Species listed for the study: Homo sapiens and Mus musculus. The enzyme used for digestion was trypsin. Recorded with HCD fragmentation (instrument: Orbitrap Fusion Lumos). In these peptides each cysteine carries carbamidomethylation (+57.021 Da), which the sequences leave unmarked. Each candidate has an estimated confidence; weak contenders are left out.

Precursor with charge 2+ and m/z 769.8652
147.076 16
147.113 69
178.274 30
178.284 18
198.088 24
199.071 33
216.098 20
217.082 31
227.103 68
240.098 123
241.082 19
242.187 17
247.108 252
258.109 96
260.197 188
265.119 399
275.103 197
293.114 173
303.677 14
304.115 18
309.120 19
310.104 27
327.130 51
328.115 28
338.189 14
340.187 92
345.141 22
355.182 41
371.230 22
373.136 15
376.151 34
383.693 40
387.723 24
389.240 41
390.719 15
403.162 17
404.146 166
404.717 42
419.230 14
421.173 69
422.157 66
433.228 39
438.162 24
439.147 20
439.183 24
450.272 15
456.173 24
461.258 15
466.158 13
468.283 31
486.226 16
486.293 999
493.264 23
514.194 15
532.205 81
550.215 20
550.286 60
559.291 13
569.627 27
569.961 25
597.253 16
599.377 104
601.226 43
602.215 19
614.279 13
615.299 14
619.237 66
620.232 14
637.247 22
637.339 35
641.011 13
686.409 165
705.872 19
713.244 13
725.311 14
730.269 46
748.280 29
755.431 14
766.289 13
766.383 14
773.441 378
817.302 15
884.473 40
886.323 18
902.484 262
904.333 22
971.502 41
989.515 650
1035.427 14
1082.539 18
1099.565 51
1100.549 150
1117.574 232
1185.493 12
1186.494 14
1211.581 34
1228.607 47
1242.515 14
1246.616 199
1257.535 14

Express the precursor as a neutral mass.
1537.716 Da, the result of (m/z minus 1.00728) times 2.

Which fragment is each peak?
y1 (147.113); internal QS-18 (198.088); internal SE-18 (199.071); internal QS (216.098); internal SE (217.082); internal PE (227.103); internal EQ-18 (240.098); y2-18 (242.187); internal EQ (258.109); y2 (260.197); a2 (265.119); b2-18 (275.103); b2 (293.114); internal SES (304.115); internal EQS-18 (327.130); internal LPE (340.187); internal EQS (345.141); y3-18 (371.230); y3 (389.240); internal YEQ-18 (403.162); b3-18 (404.146); internal YEQ (421.173); b3 (422.157); y4-18 (468.283); y4 (486.293); b4-18 (532.205); b4 (550.215); y10-18(2+) (550.286); y10(2+) (559.291); y5 (599.377); y11-17(2+) (615.299); b5-18 (619.237); b5 (637.247); y6 (686.409); b6-18 (748.280); y7-18 (755.431); b6 (766.289); y7 (773.441); y8-18 (884.473); y8 (902.484); y9-18 (971.502); y9 (989.515); b9-18 (1035.427); y10-18 (1099.565); y10-17 (1100.549); y10 (1117.574); y11-18 (1228.607); y11 (1246.616)

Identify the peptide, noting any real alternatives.
EYEQSESSLPELK (99%)

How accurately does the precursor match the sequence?
Expected m/z 769.8647; deviation +0.7 ppm.